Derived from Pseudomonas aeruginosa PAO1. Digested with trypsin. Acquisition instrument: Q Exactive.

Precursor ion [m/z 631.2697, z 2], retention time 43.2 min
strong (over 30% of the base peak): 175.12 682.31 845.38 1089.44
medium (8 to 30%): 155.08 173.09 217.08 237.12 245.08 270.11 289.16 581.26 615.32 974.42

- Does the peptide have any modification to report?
  None to report.

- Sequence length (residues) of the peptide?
  10 residues.

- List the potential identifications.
  ATDEYTYENR, very strong, 99%

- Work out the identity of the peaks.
  155.08 = b2-H2O | 173.09 = b2 | 175.12 = y1 | 217.08 = int(TD) | 245.08 = int(DE) | 270.11 = b3-H2O | 289.16 = y2 | 581.26 = y4 | 682.31 = y5 | 845.38 = y6 | 974.42 = y7 | 1089.44 = y8